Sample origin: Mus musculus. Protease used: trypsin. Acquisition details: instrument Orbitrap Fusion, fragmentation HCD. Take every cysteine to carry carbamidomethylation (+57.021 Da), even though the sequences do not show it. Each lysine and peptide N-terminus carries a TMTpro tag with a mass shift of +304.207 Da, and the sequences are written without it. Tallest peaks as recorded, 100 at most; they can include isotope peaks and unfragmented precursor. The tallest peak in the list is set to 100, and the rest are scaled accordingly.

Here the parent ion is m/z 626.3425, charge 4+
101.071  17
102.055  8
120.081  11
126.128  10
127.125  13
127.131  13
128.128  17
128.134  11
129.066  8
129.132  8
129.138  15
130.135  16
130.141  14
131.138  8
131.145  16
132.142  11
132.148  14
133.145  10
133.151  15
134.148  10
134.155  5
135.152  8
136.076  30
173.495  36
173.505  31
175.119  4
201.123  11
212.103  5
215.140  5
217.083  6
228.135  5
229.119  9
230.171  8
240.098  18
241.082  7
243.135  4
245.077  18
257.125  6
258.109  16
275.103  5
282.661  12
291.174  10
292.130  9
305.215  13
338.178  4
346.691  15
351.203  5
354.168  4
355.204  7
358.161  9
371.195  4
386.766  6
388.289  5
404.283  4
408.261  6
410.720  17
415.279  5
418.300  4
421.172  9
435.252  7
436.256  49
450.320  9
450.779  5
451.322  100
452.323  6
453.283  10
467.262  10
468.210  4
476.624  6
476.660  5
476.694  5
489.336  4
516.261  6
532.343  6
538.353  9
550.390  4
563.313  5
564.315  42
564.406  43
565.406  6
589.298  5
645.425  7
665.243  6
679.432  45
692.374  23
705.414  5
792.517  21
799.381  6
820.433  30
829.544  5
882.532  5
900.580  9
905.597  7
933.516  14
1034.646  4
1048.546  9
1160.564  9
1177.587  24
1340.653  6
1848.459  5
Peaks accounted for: 451.32 -> y1, 564.41 -> y2, 679.43 -> y3, 792.52 -> y4, 905.60 -> y5, 1034.65 -> y6, 436.26 -> b1, 564.32 -> b2, 692.37 -> b3, 820.43 -> b4, 933.52 -> b5, 1048.55 -> b6, 1177.59 -> b7, 1340.65 -> b8, 1160.56 -> b7-NH3, 408.26 -> a1, 201.12 -> int LD-CO, 215.14 -> int EL-CO, 217.08 -> int DE-CO, 229.12 -> int LD, 240.10 -> int QE-H2O, 243.14 -> int EL, 245.08 -> int DE, 257.13 -> int QQ, 258.11 -> int QE, 292.13 -> int YQ, 358.16 -> int LDE, 371.20 -> int QEL, 421.17 -> int EYQ, 101.07 -> immonium Q, 102.06 -> immonium E, 136.08 -> immonium Y, 305.22 -> cleaved tag, 126.13 -> tag reporter, 127.13 -> tag reporter, 127.13 -> tag reporter, 128.13 -> tag reporter, 128.13 -> tag reporter, 129.13 -> tag reporter, 129.14 -> tag reporter, 130.14 -> tag reporter, 130.14 -> tag reporter, 131.14 -> tag reporter, 131.15 -> tag reporter, 132.14 -> tag reporter, 132.15 -> tag reporter, 133.15 -> tag reporter, 133.15 -> tag reporter, 134.15 -> tag reporter, 134.16 -> tag reporter, 135.15 -> tag reporter, 452.32 -> y1+i, 565.41 -> y2+i
Candidates:
  MQQQLDEYQELLDIK - 0.99
Elemental formula: C98[13C]14H182N22[15N]4O35S; Theoretical neutral mass: 2501.3333 Da; Mass error: +3.0 ppm; Intensity explained: 70%; Cleavages seen: 14 of 14; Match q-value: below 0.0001; From protein: Prelamin-A/C (Lmna, P48678); Location: 352-366; Species: Mus musculus